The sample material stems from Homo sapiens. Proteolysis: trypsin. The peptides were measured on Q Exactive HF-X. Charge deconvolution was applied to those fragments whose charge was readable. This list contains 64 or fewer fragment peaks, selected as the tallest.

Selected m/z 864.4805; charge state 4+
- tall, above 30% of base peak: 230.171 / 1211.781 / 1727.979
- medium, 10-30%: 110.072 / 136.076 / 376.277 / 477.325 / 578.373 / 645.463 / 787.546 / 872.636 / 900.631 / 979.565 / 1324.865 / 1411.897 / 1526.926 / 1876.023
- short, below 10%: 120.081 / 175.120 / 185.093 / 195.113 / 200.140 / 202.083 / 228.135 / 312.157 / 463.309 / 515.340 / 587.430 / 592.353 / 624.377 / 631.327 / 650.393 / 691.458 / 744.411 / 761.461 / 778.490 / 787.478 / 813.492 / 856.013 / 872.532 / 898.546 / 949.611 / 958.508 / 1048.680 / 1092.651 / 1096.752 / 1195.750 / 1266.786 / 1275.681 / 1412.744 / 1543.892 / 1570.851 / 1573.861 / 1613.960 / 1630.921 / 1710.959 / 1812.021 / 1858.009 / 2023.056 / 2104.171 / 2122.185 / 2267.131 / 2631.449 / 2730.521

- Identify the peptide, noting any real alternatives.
  (tmt)-K(tmt)ISIPVDISDSDM(ox)M(ox)LNIINSSITTK(tmt)
Confidence: secure

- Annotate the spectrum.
  376.28	y1
477.33	y2
578.37	y3
691.46	y4
778.49	y5
979.57	y7
1092.65	y8
587.43	b1
787.55	b3
900.63	b4
1096.75	b6
1211.78	b7
1324.87	b8
1411.90	b9
1526.93	b10
1613.96	b11
1876.02	b13
2023.06	b14
761.46	y5-NH3
1710.96	b12-H2O
1812.02	b13-CH4SO
1858.01	b13-H2O
872.64	a4
200.14	internal LN-CO
202.08	internal NS
228.14	internal LN
312.16	internal PVD
230.17	whole tag

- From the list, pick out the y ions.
  y1, y2, y3, y4, y5, y7 and y8.